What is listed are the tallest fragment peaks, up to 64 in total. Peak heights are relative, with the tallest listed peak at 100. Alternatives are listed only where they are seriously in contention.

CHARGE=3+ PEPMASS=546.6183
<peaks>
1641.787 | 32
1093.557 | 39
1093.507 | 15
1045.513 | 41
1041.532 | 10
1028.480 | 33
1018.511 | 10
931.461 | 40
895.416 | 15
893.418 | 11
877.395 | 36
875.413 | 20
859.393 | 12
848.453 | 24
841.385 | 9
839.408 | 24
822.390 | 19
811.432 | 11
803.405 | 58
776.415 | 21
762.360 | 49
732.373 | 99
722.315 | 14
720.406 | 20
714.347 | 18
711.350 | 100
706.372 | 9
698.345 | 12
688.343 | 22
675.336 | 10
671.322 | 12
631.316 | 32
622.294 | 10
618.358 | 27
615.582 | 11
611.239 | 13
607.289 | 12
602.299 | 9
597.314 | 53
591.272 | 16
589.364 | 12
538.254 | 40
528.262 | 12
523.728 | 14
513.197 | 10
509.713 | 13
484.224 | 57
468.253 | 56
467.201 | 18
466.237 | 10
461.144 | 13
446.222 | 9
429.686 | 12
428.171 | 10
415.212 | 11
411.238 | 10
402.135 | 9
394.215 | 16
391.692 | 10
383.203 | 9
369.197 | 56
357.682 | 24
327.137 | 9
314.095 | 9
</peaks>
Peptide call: AHKPYTEDLTAHVR
Certainty: 90%
PTMs: none; Share of listed intensity explained: 12%; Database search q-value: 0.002; From protein: Polypeptide N-acetylgalactosaminyltransferase 18 (Galnt18, Q8K1B9); Protein positions: 401-414; Species: Mus musculus; Neutral mass: 1636.833 Da; Residues the ladder does not order: A1-Y5, T6-L9, T10-V13
Annotation:
- y9, 1041.532
- b5, 597.314
- b9^2+, 528.262
- b13^2+, 732.373
- y12-18^2+, 706.372

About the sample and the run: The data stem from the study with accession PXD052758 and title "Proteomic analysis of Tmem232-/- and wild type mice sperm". The specimen is from Mus musculus. The sample: material: sperm from caudal epididymis; time: 8 weeks old; multiplexed genotypes: Tmem232 knockout and wild type. Proteins were digested with trypsin. Tandem mass spectra were obtained on timsTOF Pro. These are deconvoluted peaks, so an ion of higher charge, the precursor included, can appear at its 1+ m/z.